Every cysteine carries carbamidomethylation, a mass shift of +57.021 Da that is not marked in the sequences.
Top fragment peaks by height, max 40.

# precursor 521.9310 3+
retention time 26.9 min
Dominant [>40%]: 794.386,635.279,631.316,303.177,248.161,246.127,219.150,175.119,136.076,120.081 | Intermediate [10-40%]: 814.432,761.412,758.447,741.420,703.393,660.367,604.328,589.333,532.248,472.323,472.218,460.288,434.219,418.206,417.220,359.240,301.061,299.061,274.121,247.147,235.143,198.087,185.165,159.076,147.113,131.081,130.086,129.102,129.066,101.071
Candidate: AREDYPATAEATLR (secure)
Modifications: none; Molecular formula: C66H106N20O24; Monoisotopic mass: 1562.7689 Da; Matched intensity: 24%; Source protein: Plastid lipid-associated protein/fibrillin conserved domain-containing protein (PTTT1_LOCUS33885, A0A8J9X5W4); Location: 90-103; Residues whose order the peaks leave open: A1-D4, P6-A7, A11-L13
Peak annotations: 175.12 = y_1, 460.29 = y_4, 589.33 = y_5, 660.37 = y_6, 761.41 = y_7, 472.22 = b_4, 635.28 = b_5, 136.08 = imm(Y)

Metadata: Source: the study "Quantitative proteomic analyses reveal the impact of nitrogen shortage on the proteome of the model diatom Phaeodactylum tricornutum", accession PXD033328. The sample was obtained from Phaeodactylum tricornutum. 20 µg protein stacked in NuPAGE gel, in-gel trypsin digestion, tip-based strong cation exchange into 4 fractions, C18 desalting; nanoLC (Reprosil C18, 140 min gradient) on Q Exactive HF, data-dependent MS/MS. Recorded for this sample: strain: Pt1 CCMP2561; material: cells; time: 7 days. Proteolysis: trypsin. The spectra come from Q Exactive HF, and fragmentation was by HCD.